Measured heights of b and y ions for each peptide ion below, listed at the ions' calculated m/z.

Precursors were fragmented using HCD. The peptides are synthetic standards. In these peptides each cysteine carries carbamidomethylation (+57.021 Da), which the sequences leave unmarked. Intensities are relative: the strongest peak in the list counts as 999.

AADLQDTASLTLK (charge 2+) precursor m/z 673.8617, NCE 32
143.08 -- 260 (b_2)
147.11 -- 79 (y_1)
258.11 -- 999 (b_3)
260.20 -- 106 (y_2)
361.24 -- 189 (y_3)
367.23 -- 7 (y_7++)
371.19 -- 111 (b_4)
474.33 -- 69 (y_4)
488.77 -- 18 (y_9++)
499.25 -- 36 (b_5)
545.31 -- 9 (y_10++)
561.36 -- 179 (y_5)
614.28 -- 11 (b_6)
632.40 -- 139 (y_6)
733.45 -- 287 (y_7)
848.47 -- 741 (y_8)
976.53 -- 551 (y_9)
1089.61 -- 147 (y_10)
1204.64 -- 146 (y_11)

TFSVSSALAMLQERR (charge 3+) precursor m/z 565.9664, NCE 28
166.11 -- 6 (y_2++)
175.12 -- 9 (y_1)
249.12 -- 111 (b_2)
331.22 -- 16 (y_2)
336.16 -- 22 (b_3)
416.73 -- 2 (y_6++)
435.22 -- 1 (b_4)
452.25 -- 4 (y_7++)
508.79 -- 6 (y_8++)
544.31 -- 14 (y_9++)
587.82 -- 46 (y_10++)
588.32 -- 23 (y_4)
631.34 -- 239 (y_11++)
680.87 -- 125 (y_12++)
724.39 -- 999 (y_13++)
797.92 -- 35 (y_14++)
832.45 -- 1 (y_6)
903.48 -- 1 (y_7)

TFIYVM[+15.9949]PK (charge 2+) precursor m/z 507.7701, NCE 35
147.11 -- 999 (y_1)
244.17 -- 465 (y_2)
249.12 -- 459 (b_2)
391.20 -- 265 (y_3)
490.27 -- 305 (y_4)
653.33 -- 349 (y_5)
766.42 -- 341 (y_6)

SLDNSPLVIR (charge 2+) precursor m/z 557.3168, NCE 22
175.12 -- 197 (y_1)
201.12 -- 991 (b_2)
288.20 -- 358 (y_2)
299.21 -- 25 (y_5++)
316.15 -- 360 (b_3)
342.72 -- 13 (y_6++)
387.27 -- 113 (y_3)
399.75 -- 8 (y_7++)
430.19 -- 143 (b_4)
457.26 -- 103 (y_8++)
513.80 -- 83 (y_9++)
517.23 -- 343 (b_5)
597.41 -- 999 (y_5)
614.28 -- 6 (b_6)
684.44 -- 313 (y_6)
727.36 -- 20 (b_7)
798.48 -- 300 (y_7)
826.43 -- 48 (b_8)
913.51 -- 978 (y_8)
939.51 -- 27 (b_9)

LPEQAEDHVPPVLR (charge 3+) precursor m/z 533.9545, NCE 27
175.12 -- 20 (y_1)
211.14 -- 35 (b_2)
242.67 -- 18 (y_4++)
288.20 -- 2 (y_2)
291.19 -- 513 (y_5++)
340.19 -- 15 (b_3)
340.73 -- 11 (y_6++)
387.27 -- 6 (y_3)
409.26 -- 19 (y_7++)
460.71 -- 500 (b_8++)
466.77 -- 21 (y_8++)
468.25 -- 3 (b_4)
484.32 -- 108 (y_4)
510.24 -- 162 (b_9++)
531.29 -- 12 (y_9++)
539.28 -- 7 (b_5)
558.77 -- 10 (b_10++)
566.81 -- 41 (y_10++)
581.38 -- 999 (y_5)
630.84 -- 63 (y_11++)
656.83 -- 3 (b_12++)
668.33 -- 14 (b_6)
680.45 -- 52 (y_6)
695.36 -- 180 (y_12++)
743.89 -- 344 (y_13++)
783.35 -- 84 (b_7)
817.50 -- 9 (y_7)
920.41 -- 160 (b_8)
932.53 -- 8 (y_8)
1019.48 -- 87 (b_9)
1132.61 -- 3 (y_10)

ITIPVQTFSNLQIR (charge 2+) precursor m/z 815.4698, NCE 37
175.12 -- 413 (y_1)
215.14 -- 228 (b_2)
288.20 -- 45 (y_2)
416.26 -- 75 (y_3)
529.35 -- 59 (y_4)
643.39 -- 70 (y_5)
651.86 -- 47 (y_11++)
730.42 -- 283 (y_6)
877.49 -- 314 (y_7)
978.54 -- 999 (y_8)
1106.60 -- 620 (y_9)
1205.66 -- 157 (y_10)
1302.72 -- 820 (y_11)

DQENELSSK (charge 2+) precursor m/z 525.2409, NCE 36
147.11 -- 413 (y_1)
234.14 -- 462 (y_2)
244.09 -- 910 (b_2)
321.18 -- 939 (y_3)
373.14 -- 274 (b_3)
434.26 -- 442 (y_4)
563.30 -- 247 (y_5)
677.35 -- 523 (y_6)
806.39 -- 999 (y_7)

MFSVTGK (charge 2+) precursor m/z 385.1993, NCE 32
147.11 -- 207 (y_1)
204.13 -- 435 (y_2)
279.12 -- 59 (b_2)
305.18 -- 999 (y_3)
366.15 -- 20 (b_3)
404.25 -- 140 (y_4)
491.28 -- 614 (y_5)
638.35 -- 397 (y_6)

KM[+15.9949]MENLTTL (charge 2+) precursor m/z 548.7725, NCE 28
132.10 -- 374 (y_1)
233.15 -- 999 (y_2)
325.64 -- 68 (b_5++)
334.20 -- 57 (y_3)
382.18 -- 37 (b_6++)
407.18 -- 43 (b_3)
432.70 -- 105 (b_7++)
536.22 -- 43 (b_4)
650.26 -- 287 (b_5)
763.35 -- 500 (b_6)
864.40 -- 549 (b_7)
965.44 -- 292 (b_8)

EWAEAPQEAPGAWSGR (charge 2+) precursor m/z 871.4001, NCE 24
175.12 -- 7 (y_1)
232.14 -- 26 (y_2)
316.13 -- 93 (b_2)
319.17 -- 65 (y_3)
387.17 -- 114 (b_3)
505.25 -- 67 (y_4)
516.21 -- 99 (b_4)
529.75 -- 5 (y_10++)
576.29 -- 11 (y_5)
578.28 -- 303 (y_11++)
587.25 -- 223 (b_5)
613.80 -- 109 (y_12++)
633.31 -- 19 (y_6)
678.32 -- 9 (y_13++)
684.30 -- 9 (b_6)
713.84 -- 27 (y_14++)
730.36 -- 454 (y_7)
801.40 -- 172 (y_8)
806.88 -- 9 (y_15++)
812.36 -- 20 (b_7)
930.44 -- 73 (y_9)
941.40 -- 41 (b_8)
1012.44 -- 83 (b_9)
1058.50 -- 32 (y_10)
1109.49 -- 2 (b_10)
1155.55 -- 999 (y_11)
1166.51 -- 2 (b_11)
1226.59 -- 180 (y_12)
1237.55 -- 13 (b_12)
1355.63 -- 78 (y_13)
1423.63 -- 10 (b_13)
1426.67 -- 55 (y_14)
1510.66 -- 2 (b_14)